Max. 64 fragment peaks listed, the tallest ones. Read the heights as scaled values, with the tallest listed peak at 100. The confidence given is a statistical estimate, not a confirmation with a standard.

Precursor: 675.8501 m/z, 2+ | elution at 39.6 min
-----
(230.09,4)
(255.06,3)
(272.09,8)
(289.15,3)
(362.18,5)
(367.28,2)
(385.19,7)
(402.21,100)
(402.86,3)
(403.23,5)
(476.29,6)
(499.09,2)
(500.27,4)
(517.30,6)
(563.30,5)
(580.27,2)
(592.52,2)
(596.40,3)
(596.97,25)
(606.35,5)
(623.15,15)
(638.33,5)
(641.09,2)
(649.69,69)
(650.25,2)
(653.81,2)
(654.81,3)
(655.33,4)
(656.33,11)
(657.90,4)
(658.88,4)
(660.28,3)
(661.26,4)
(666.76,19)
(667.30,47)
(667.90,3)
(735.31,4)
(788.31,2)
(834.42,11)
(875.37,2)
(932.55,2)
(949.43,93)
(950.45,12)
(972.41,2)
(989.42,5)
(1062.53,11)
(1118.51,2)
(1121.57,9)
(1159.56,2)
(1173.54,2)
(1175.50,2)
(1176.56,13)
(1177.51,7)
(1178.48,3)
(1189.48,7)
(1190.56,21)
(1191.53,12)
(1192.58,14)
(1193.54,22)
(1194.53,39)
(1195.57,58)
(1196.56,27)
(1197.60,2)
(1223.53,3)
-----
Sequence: [+304.2071]-GNSDGVDINR
Certainty: 99%
Calculated monoisotopic mass: 1349.6860 Da
Explained intensity: 49%
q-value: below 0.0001
Species: Streptomyces formicae
Matched peaks:
m/z 272.09: y2-NH3
m/z 289.15: y2
m/z 362.18: b1
m/z 385.19: y3-NH3
m/z 402.21: y3
m/z 476.29: b2
m/z 500.27: y4-NH3
m/z 517.30: y4
m/z 563.30: b3
m/z 650.25: a4
m/z 655.33: y6-H2O
m/z 656.33: y6-NH3
m/z 660.28: b4-H2O
m/z 661.26: b4-NH3
m/z 667.30: parent-H2O++
m/z 735.31: b5
m/z 788.31: y7
m/z 834.42: b6
m/z 875.37: y8
m/z 932.55: b7-NH3
m/z 949.43: b7
m/z 950.45: b7 13C
m/z 972.41: y9-NH3
m/z 989.42: y9
m/z 1062.53: b8
m/z 1159.56: b9-NH3
m/z 1176.56: b9
m/z 1177.51: b9 13C

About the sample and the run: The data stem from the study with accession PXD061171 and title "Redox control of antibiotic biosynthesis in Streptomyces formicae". Sample origin: Streptomyces formicae. The sample: material: whole-cell biomass; medium: SFM agar; time: 5 days growth. The protein sample was treated with trypsin for digestion. Acquisition: CID on Orbitrap Eclipse. MS2 resolution: low (0.5 m/z tolerance).